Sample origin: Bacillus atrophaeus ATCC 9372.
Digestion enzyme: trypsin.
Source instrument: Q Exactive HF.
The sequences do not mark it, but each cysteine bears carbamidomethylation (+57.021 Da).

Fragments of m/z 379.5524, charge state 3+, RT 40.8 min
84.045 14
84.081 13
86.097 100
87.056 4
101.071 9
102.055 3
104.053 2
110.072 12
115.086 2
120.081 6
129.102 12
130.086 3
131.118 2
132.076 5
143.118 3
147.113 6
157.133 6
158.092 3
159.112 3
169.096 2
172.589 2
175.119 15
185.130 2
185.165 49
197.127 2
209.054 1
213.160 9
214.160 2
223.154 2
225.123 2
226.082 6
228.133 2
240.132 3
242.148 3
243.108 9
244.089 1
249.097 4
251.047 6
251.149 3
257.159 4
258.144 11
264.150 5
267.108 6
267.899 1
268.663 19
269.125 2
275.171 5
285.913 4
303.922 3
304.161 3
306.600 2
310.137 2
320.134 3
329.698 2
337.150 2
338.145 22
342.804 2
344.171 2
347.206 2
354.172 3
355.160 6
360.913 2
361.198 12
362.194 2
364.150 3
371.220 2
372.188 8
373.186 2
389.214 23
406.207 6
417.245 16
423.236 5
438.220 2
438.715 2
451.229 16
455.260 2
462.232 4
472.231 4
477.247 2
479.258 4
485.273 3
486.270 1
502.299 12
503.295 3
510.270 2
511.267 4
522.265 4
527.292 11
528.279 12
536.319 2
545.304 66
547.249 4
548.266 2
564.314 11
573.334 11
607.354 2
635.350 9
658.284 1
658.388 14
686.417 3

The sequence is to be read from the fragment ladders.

The precursor's neutral mass is 1135.635 Da, given m/z 379.5524 and charge 3+.

y ions in order from the C-terminus, measured from water plus a proton (19.018):
y1 147.113: +128.095 = K
y2 275.171: +128.058 = Q
y3 389.214: +114.043 = N
y4 502.299: +113.085 = L/I
y5 573.334: +71.035 = A
y6 686.417: +113.083 = L/I
From the last y ion to the intact peptide (MH+): 450.23 = an unread stretch

b series (read from the N-terminus; start 1.007, a proton):
b 338.145: +337.138 = an unread stretch
b 451.229: +113.084 = L/I
b 564.314: +113.085 = L/I
b 635.350: +71.036 = A

Combined: (337.138 Da)LLALNQK. These steps give only the mass of each gap. L = Leu or Ile.

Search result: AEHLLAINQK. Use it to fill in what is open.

Gap 337.138 -> AEH (337.139)
The whole peptide comes to 1135.635 Da, against 1135.635 measured.

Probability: 0.99
Matched peaks: {"147.113": "y1", "275.171": "y2", "389.214": "y3", "502.299": "y4", "573.334": "y5", "686.417": "y6", "338.145": "b3", "451.229": "b4", "564.314": "b5", "635.350": "b6", "129.102": "y1-H2O", "130.086": "y1-NH3", "257.159": "y2-H2O", "258.144": "y2-NH3", "372.188": "y3-NH3", "485.273": "y4-NH3", "320.134": "b3-H2O", "423.236": "a4", "536.319": "a5", "607.354": "a6", "84.045": "E-H2O immonium", "84.081": "K-NH3 immonium", "86.097": "L/I immonium", "87.056": "N immonium", "101.071": "Q immonium", "102.055": "E immonium", "110.072": "H immonium"}